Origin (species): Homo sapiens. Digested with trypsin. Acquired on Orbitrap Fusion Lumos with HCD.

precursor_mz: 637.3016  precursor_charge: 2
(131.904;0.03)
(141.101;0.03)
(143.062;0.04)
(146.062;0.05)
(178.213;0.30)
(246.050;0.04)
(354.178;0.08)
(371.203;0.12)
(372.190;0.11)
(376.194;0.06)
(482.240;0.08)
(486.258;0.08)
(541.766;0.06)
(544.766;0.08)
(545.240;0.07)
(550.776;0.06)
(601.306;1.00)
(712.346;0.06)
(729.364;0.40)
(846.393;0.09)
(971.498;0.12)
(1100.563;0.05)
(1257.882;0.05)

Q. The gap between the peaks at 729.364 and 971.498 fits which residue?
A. The peaks are 242.134 apart, matching lysine (K) with a diglycine remnant of ubiquitin with residue mass 242.138.

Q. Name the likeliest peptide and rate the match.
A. (ac)-MEK(gg)QPQNSR [0.99]

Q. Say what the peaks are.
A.
601.306  y(5)
729.364  y(6)
971.498  y(7)
371.203  int K(gg)Q
372.190  int EK(gg)
354.178  int QPQ
486.258  y(7)^2+
545.240  b(3)
376.194  y(3)
541.766  y(8)-H2O^2+
550.776  y(8)^2+
146.062  a(1)